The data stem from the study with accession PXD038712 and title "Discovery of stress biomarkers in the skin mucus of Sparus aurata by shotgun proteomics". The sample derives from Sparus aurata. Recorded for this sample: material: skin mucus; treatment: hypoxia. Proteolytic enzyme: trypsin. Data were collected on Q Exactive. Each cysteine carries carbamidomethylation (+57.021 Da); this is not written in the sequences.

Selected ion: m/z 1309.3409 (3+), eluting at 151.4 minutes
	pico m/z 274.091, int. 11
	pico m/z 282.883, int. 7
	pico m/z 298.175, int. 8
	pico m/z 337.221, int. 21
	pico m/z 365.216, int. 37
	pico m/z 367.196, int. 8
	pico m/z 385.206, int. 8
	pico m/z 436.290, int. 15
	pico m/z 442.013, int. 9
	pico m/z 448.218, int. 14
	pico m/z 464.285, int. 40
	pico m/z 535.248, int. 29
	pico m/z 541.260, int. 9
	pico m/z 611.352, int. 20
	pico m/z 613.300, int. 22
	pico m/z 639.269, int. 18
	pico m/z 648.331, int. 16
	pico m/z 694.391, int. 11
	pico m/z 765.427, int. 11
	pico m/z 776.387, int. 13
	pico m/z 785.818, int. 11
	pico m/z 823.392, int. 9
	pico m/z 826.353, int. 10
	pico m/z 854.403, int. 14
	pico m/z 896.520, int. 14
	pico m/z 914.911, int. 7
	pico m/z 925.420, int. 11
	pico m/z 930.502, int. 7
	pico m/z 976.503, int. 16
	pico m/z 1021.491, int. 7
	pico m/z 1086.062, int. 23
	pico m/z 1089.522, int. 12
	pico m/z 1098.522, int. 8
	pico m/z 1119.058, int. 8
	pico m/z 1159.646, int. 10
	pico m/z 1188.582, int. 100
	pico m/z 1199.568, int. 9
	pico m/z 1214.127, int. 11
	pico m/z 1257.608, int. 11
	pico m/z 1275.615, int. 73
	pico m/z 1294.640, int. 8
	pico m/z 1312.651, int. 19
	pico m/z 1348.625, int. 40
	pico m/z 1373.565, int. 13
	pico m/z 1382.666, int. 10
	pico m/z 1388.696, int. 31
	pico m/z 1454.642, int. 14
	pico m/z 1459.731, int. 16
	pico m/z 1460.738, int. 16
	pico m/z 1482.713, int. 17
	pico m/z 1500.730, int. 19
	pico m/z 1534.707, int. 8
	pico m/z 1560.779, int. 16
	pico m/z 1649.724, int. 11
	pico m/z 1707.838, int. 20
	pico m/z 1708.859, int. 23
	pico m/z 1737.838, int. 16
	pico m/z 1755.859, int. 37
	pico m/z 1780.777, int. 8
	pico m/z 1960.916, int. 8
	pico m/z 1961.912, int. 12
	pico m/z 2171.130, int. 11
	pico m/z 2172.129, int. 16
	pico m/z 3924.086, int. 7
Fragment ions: [(448.218, "y3 +WDK"), (535.248, "y4 +S"), (648.331, "y5 +L"), (776.387, "y6 +Q"), (976.503, "y8 +SL"), (1188.582, "y10 +PD"), (1275.615, "y11 +S"), (1388.696, "y12 +L"), (1459.731, "y13 +A"), (1560.779, "y14 +T"), (1707.838, "y15 +F"), (2171.130, "y20"), (1086.062, "y20^2+"), (298.175, "b3 +SPL"), (385.206, "b4 +S"), (613.300, "b6 +PM"), (854.403, "b9 +PGS"), (1098.522, "b11 +PF"), (1199.568, "b12 +T"), (1312.651, "b13 +L"), (1500.730, "b15 +ST"), (1755.859, "b18 +PSA"), (1257.608, "y11-H2O"), (367.196, "b4-H2O"), (1294.640, "b13-H2O"), (1482.713, "b15-H2O"), (1737.838, "b18-H2O"), (365.216, "internal PGPL"), (464.285, "internal PGPLV"), (541.260, "internal PDSLQ"), (611.352, "internal PGPLVF"), (1460.738, "y13 13C"), (2172.129, "y20 13C")]
Possible peptides:
1) SPLSPMPGSPFTLSTPSAPGPLVFTALSPDSLQLSWDK (very strong)
Chemical formula: C180H277N41O55S | Explained intensity: 66% | Cleavages seen: 20 of 37 | Species: Sparus aurata | Precursor neutral mass: 3925.001 Da | Order not fixed by the main ion series: S1-L3, P5-M6, P7-S9, P10-F11, S14-T15, P16-A18, P19-V23, P29-D30, S31-L32, W36-K38